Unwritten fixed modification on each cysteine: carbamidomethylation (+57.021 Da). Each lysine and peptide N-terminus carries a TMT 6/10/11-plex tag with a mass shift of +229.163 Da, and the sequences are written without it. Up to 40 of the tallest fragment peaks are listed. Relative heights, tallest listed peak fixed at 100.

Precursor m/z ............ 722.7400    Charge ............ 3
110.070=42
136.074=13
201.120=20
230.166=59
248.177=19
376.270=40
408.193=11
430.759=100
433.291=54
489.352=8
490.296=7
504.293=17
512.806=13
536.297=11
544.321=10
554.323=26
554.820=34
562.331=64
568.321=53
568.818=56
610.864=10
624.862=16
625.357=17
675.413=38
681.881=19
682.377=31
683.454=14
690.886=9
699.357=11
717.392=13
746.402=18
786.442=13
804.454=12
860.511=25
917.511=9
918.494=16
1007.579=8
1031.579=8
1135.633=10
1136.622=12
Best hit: KGTDFQLNQ(+0.98)LEGK (favoured); KGTDFQLN(+0.98)QLEGK (outside chance)
Localization is not certain.
Fragment annotation for the leading candidate: 230.166 -> intact tag | 376.270 -> y1 | 430.759 -> b4^2 | 433.291 -> y2 | 504.293 -> b5^2 | 544.321 -> y3-H2O | 562.331 -> y3 | 568.321 -> b6^2 | 568.818 -> b6^2 13C | 624.862 -> b7^2 | 675.413 -> y4 | 681.881 -> b8^2 | 682.377 -> b8^2 13C | 746.402 -> b9^2 | 786.442 -> y5-H2O | 804.454 -> y5 | 860.511 -> b4 | 918.494 -> y6 | 1007.579 -> b5 | 1031.579 -> y7 | 1135.633 -> b6

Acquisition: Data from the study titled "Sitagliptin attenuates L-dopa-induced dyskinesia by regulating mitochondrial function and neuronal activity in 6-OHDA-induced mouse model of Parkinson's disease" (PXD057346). Sampled organism(s): Mus musculus. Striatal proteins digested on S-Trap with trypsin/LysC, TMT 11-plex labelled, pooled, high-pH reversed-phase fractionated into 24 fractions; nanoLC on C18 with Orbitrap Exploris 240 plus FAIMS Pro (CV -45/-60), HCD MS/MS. Conditions of this sample: run type: fraction series; material: striatum; mixed conditions: vehicle + L-dopa and sitagliptin + L-dopa; fraction: fraction 01. Cleavage enzyme: trypsin. Fragment spectra were generated by HCD and measured on Orbitrap Exploris 240.